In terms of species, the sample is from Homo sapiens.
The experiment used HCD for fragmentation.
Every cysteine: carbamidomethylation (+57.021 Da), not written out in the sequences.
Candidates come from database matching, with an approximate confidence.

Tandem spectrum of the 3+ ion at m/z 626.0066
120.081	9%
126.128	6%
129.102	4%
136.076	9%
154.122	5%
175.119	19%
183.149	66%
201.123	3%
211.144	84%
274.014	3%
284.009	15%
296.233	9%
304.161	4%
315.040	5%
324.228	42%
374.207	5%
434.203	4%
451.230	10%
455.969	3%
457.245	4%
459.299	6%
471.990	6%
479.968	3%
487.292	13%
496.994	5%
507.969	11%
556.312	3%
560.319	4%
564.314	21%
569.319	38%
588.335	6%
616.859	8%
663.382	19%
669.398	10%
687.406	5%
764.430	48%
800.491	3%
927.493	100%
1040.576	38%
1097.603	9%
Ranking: {"(carb)-YTTTRLGIYTVLFER": "99%"}
Calculated mass: 1874.9890 Da
Precursor mass error: +4.8 ppm
Bond coverage: 9 of 14
From protein: Mitochondrial 2-oxoglutarate/malate carrier protein (SLC25A11, Q02978)
Residues: 94-108
Observed mass: 1874.998 Da
Order not fixed by the main ion series: Y1-L6
Annotation:
m/z 927.493: y7
m/z 764.430: y6
m/z 1040.576: y8
m/z 564.314: y4
m/z 175.119: y1
m/z 663.382: y5
m/z 451.230: y3
m/z 120.081: immonium F
m/z 1097.603: y9
m/z 136.076: immonium Y
m/z 374.207: y6-NH3++
m/z 304.161: y2
m/z 434.203: y3-NH3
m/z 201.123: int(TV)